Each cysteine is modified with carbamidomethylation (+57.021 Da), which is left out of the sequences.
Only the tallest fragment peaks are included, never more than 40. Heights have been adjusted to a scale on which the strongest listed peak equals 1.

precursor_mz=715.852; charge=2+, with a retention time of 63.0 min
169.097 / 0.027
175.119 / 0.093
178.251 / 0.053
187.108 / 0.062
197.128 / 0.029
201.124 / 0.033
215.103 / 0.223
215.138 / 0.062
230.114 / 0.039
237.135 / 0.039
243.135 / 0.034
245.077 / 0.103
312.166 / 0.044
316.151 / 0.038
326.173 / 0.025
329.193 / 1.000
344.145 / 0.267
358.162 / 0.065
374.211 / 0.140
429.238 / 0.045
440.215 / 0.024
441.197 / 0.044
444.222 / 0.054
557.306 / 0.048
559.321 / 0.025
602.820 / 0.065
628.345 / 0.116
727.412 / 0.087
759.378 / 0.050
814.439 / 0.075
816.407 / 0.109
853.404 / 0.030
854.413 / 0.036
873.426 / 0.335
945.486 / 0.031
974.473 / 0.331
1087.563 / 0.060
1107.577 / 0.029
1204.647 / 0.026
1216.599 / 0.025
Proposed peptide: VDELTGGMALDPGR, 99%
PTMs: none
Elemental formula: C59H99N17O22S
Share of listed intensity explained: 79%
Bond coverage: 11 of 13
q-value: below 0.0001
Taxon: Moorella thermoacetica
Precursor neutral mass: 1429.689 Da
Stretches of unproven order: V1-D2, P12-G13
What each peak is: y1+ at 175.12, y3+ at 329.19, y4+ at 444.22, y5+ at 557.31, y6+ at 628.35, y7+ at 759.38, y8+ at 816.41, y9+ at 873.43, y10+ at 974.47, y11+ at 1087.56, y12+ at 1216.60, b2+ at 215.10, b3+ at 344.15, y3-NH3+ at 312.17, a2+ at 187.11, a3+ at 316.15, int. LT-H2O at 197.13, int. LT at 215.14, int. EL at 243.14, int. DE at 245.08, int. LDP at 326.17, int. DEL at 358.16
Probably co-isolated: VHSISAEEMNTMSPAAALER [z=3] - b2+ at 237.14, y5+ at 559.32, y7+ at 727.41, y8+ at 814.44, b8+ at 853.40, y9+ at 945.49

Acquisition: Sample: Moorella thermoacetica ATCC 39073. Experimental condition: strain: ATCC 39073. Cleaved with trypsin. Fragment spectra were generated by HCD and measured on Orbitrap Fusion Lumos.